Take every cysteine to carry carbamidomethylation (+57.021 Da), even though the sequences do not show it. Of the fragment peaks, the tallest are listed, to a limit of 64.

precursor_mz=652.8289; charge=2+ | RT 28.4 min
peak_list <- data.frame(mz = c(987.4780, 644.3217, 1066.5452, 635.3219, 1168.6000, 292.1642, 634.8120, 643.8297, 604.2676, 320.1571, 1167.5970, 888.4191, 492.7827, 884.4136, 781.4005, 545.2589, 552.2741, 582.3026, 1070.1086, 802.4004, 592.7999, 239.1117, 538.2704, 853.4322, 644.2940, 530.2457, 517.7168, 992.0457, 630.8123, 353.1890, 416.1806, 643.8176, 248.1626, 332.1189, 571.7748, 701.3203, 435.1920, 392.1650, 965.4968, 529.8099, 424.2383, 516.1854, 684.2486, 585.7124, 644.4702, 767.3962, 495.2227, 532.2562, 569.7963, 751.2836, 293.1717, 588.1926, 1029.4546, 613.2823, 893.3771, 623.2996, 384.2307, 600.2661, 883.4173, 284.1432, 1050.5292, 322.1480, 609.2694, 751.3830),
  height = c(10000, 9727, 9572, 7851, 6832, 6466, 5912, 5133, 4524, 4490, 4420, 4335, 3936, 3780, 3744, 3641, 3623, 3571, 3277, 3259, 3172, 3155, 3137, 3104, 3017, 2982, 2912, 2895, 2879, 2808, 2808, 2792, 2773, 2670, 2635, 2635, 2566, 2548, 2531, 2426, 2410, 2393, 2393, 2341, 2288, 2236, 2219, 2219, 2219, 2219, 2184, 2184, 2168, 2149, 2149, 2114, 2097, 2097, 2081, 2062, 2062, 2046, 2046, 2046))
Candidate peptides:
1. HTTIESVDFQK [60%]
Fragment assignments:
239.1117 b2
322.1480 b3-18
644.3217 precursor-17^2
883.4173 b8
965.4968 y8
1066.5452 y9
1167.5970 y10

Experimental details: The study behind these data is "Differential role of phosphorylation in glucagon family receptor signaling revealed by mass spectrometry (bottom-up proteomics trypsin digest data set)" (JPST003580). Sample origin: Homo sapiens. For digestion, trypsin was used.